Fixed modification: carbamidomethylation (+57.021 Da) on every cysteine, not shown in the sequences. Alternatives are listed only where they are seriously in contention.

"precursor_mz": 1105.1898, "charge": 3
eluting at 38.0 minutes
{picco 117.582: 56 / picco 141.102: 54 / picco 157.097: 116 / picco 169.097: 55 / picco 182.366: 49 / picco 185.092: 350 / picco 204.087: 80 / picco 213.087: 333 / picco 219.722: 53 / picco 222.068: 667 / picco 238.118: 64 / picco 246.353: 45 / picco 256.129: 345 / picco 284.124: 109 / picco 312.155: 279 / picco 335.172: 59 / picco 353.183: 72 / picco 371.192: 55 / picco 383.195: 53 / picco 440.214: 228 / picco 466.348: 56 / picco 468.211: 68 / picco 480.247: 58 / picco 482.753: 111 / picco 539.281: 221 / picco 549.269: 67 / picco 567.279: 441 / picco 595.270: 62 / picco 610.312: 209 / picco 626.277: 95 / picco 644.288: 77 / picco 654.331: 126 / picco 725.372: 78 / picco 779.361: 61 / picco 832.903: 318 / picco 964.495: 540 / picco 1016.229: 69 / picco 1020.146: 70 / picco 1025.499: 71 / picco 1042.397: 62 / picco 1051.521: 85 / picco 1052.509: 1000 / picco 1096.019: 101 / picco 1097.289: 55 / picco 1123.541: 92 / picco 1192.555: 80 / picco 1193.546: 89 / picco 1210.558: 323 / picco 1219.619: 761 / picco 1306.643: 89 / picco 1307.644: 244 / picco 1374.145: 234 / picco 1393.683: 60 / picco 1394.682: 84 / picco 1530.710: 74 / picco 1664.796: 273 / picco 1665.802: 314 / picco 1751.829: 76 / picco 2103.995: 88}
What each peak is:
- 141.10: int(PA-CO)
- 157.10: a2
- 169.10: int(PA)
- 185.09: b2
- 213.09: int(PD)
- 238.12: b3-H2O
- 256.13: b3
- 284.12: int(APD)
- 312.16: int(PDV)
- 335.17: b4-H2O
- 353.18: b4
- 383.20: int(APDV)
- 440.21: a5
- 468.21: b5
- 480.25: int(PAPDV)
- 482.75: y10(2+)
- 539.28: a6
- 549.27: b6-H2O
- 567.28: b6
- 595.27: int(PDVPAD)
- 610.31: y13(2+)
- 654.33: y6
- 725.37: y7
- 832.90: y18(2+)
- 964.50: y10
- 1020.15: y33(3+)
- 1051.52: y11
- 1096.02: y24(2+)
- 1192.56: b13-H2O
- 1210.56: b13
- 1219.62: y13
- 1306.64: y14
- 1374.15: y30(2+)
- 1393.68: y15
- 1394.68: y15+i
- 1664.80: y18
- 1665.80: y18+i
- 1751.83: y19
- 2104.00: y23
Leading candidate: SPAPDVPADTTASPPSASPSSSSPASPAAAGHTRPS
ID confidence: 90%
Calculated mass: 3312.5495 Da
Explained intensity: 70%
Protein match: Microtubule-associated serine/threonine-protein kinase 3 (MAST3, O60307)
Residues: 1124-1159
Organism: Homo sapiens
Precursor neutral mass: 3312.548 Da

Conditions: The material is from Homo sapiens. Experimental condition: material: bladder tissue; method: LC-MS/MS, Q Exactive HF. Fragment ions were generated by HCD.